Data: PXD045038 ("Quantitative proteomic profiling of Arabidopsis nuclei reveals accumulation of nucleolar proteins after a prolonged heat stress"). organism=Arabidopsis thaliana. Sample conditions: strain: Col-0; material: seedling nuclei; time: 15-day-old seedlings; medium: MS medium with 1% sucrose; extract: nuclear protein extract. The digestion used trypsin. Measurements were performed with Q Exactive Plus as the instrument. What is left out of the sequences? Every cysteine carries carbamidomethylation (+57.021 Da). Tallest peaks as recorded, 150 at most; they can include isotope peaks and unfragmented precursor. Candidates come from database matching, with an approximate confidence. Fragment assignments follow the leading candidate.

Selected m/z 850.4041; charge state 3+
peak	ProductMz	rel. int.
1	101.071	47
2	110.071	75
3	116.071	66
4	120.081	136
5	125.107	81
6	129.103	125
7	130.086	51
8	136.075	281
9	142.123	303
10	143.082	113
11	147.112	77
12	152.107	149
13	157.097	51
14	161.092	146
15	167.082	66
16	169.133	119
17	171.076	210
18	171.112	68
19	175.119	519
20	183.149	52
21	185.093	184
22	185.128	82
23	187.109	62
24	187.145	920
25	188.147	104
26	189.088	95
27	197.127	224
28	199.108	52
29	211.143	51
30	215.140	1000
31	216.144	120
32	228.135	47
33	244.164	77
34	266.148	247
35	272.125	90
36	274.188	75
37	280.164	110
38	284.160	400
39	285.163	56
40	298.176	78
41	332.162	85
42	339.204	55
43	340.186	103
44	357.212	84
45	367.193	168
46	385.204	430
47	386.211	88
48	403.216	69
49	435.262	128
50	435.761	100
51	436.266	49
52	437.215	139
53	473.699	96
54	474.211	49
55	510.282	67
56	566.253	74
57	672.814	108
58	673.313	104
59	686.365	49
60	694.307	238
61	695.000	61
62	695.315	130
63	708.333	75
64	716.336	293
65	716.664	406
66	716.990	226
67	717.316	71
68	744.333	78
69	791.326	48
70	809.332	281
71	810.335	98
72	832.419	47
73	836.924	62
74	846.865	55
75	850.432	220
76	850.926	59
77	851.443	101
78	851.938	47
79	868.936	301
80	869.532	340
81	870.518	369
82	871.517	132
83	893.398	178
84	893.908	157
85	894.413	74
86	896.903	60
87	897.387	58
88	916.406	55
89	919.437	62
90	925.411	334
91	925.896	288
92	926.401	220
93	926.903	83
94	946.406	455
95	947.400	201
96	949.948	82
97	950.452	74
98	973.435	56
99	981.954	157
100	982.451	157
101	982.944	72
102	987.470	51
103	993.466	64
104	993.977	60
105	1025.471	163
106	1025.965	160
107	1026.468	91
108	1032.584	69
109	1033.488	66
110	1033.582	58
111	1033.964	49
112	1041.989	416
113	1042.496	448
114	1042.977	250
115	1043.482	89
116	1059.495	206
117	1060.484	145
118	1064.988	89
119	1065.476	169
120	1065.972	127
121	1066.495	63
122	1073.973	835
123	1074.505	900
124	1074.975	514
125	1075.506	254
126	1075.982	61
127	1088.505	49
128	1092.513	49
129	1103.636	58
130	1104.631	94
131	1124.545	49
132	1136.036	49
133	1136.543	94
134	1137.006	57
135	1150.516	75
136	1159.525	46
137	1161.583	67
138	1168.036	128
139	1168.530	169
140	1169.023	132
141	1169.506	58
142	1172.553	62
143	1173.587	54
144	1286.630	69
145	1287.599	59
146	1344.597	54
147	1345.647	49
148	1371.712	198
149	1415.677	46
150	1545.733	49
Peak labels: 175.119 y_1 +R, 437.215 y_3 +FD, 566.253 y_4 +E, 694.307 y_5 +Q, 809.332 y_6 +D, 946.406 y_7 +H, 473.699 y_7^2, 1059.495 y_8 +L, 1172.553 y_9 +L, 1286.630 y_10 +N, 1415.677 y_11 +E, 708.333 y_11^2, 896.903 y_14^2 +TM(ox)E, 925.411 y_15^2 +G, 981.954 y_16^2 +L, 1025.471 y_17^2 +S, 1073.973 y_18^2 +P, 1168.036 y_20^2 +ST, 215.140 b_2 +LT, 403.216 b_4 +ST, 791.326 y_6-H2O, 916.406 y_15-H2O^2, 949.948 y_16-CH4SO^2, 973.435 y_16-NH3^2, 993.466 y_17-CH4SO^2, 1041.989 y_18-CH4SO^2, 1064.988 y_18-H2O^2, 1065.476 y_18-NH3^2, 1136.036 y_20-CH4SO^2, 1159.525 y_20-NH3^2, 197.127 b_2-H2O, 284.160 b_3-H2O, 385.204 b_4-H2O, 987.470 b_10-H2O, 919.437 b_17-H2O^2, 187.145 a_2, 157.097 PS-CO internal, 161.092 TS-CO internal, 167.082 PS-H2O internal, 171.076 TS-H2O internal, 171.112 LG internal, 185.093 PS internal, 189.088 TS internal, 199.108 TP internal, 228.135 NL internal, 280.164 PSL-H2O internal, 298.176 PSL internal, 101.071 imm(Q), 110.071 imm(H), 120.081 imm(F), 188.147 a_2 isotope, 216.144 b_2 isotope, 285.163 b_3-H2O isotope, 386.211 b_4-H2O isotope, 695.315 y_5 isotope, 810.335 y_6 isotope, 950.452 y_16-CH4SO^2 isotope, 982.451 y_16^2 isotope, 1025.965 y_17^2 isotope, 1026.468 y_17^2 2nd isotope, 1042.496 y_18-CH4SO^2 isotope, 1065.972 y_18-NH3^2 isotope, 1136.543 y_20-CH4SO^2 isotope, 1168.530 y_20^2 isotope, 1169.023 y_20^2 2nd isotope
Candidate: LTSTPSLGTM(ox)EENLLHDQEFDR, probability 0.99
Mods: oxidation on M10 | Calculated mass: 2548.1751 Da | Cleavages seen: 16 of 21 | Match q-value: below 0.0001 | Precursor neutral mass: 2548.190 Da